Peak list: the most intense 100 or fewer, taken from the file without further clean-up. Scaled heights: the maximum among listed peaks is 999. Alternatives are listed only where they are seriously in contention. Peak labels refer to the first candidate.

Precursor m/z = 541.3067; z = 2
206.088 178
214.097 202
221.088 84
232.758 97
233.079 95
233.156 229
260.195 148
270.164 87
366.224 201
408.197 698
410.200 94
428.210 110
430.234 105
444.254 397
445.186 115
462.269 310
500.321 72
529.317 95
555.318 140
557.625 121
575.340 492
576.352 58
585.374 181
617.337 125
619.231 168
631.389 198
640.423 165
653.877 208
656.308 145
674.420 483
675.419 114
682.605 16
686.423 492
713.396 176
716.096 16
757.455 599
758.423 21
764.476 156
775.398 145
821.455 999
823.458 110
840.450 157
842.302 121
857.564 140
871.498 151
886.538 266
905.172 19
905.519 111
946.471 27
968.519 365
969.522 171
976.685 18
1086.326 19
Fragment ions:
| m/z | ion |
|---|---|
| 260.195 | y(2) +LK |
| 462.269 | y(3) +W[Oxidation] |
| 674.420 | y(5) +VL |
| 821.455 | y(6) +M[Oxidation] |
| 968.519 | y(7) +F |
| 408.197 | b(3) +LFM[Oxidation] |
| 757.455 | y(6)-CH4SO |
| 758.423 | b(6)-CH4SO |
| 871.498 | b(7)-CH4SO |
| 675.419 | y(5) M+1 |
| 969.522 | y(7) M+1 |
Peptide: LFM[Oxidation]VLW[Oxidation]LK [highly likely, 90%]
Modifications: oxidation on M3 and oxidation on W6 | Molecular formula: C54H84N10O11S | Precursor mass error: -4.9 ppm | Bonds covered: 5 of 7 | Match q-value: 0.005 | Source protein: Chloride intracellular channel protein 1 (CLIC1, O00299) | Species: Homo sapiens | Order not fixed by the main ion series: V4-L5, L7-K8

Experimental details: This sample is of Homo sapiens origin. Sample details: material: esophageal biopsy. The proteins had been digested by trypsin. The mass spectrometer was timsTOF Pro 2.